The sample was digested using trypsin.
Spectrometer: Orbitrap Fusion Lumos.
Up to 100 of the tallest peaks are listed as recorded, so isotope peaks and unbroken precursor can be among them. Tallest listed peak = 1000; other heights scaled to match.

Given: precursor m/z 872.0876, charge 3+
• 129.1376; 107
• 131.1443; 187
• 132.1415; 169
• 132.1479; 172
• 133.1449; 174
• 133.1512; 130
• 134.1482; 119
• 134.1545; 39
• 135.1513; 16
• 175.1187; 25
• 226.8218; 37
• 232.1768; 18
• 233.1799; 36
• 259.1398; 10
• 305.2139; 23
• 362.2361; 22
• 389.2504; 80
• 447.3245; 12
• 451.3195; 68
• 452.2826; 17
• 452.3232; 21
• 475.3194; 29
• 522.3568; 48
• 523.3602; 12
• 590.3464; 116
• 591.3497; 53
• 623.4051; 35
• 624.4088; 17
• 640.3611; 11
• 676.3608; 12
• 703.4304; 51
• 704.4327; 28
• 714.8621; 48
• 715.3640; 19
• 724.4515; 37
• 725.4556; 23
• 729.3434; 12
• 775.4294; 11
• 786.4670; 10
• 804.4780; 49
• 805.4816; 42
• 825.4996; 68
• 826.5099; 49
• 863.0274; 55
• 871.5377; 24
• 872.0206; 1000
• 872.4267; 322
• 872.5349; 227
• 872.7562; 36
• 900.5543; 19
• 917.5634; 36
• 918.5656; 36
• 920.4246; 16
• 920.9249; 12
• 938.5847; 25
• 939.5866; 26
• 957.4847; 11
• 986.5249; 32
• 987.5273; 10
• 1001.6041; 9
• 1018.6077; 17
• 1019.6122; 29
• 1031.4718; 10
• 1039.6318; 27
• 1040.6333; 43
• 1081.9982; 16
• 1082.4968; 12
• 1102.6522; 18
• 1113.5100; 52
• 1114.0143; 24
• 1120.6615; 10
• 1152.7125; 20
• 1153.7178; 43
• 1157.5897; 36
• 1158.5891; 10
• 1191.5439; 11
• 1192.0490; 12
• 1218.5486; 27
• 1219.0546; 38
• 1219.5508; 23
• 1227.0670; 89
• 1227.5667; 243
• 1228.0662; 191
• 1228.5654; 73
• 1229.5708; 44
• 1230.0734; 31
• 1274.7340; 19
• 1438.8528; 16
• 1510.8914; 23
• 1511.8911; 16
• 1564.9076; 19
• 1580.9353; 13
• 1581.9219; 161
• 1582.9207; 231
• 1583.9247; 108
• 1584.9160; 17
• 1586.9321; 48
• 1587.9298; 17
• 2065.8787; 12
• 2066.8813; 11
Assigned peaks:
y1: 175.12
y3: 389.25
y6: 676.36
y7: 775.43
y9: 986.52
y11: 1157.59
y13^2+: 714.86
y19^2+: 1031.47
y20^2+: 1082.00
b1: 452.28
b3: 640.36
b5: 957.48
b10^2+: 729.34
b14^2+: 920.42
b18^2+: 1113.51
y2-NH3: 259.14
whole tag: 305.21
reporter ion: 129.14
reporter ion: 131.14
reporter ion: 132.14
reporter ion: 132.15
reporter ion: 133.14
reporter ion: 133.15
reporter ion: 134.15
reporter ion: 134.15
reporter ion: 135.15
y13^2+ iso1: 715.36
b14^2+ iso1: 920.92
y9 iso1: 987.53
y20^2+ iso1: 1082.50
b18^2+ iso1: 1114.01
y11 iso1: 1158.59
Assignment: (tmtpro)-FTSWMGGDRDGNPNVTADITR, probability 90%
Mods: a TMTpro tag on the N-terminus
Formula: C105[13C]7H173N31[15N]2O37S
Calculated mass: 2613.2566 Da
Bonds covered: 11 of 20
Likely interfering peptide: (tmtpro)-GLDITITTTAK(tmtpro) (2+), giving y1 451.32, b2 475.32, y2 522.36, b3 590.35, y3 623.41, b4 703.43, y4 724.45, b5 804.48, y5 825.50, b6 917.56, y6 938.58, b7 1018.61, y7 1039.63, y8 1152.71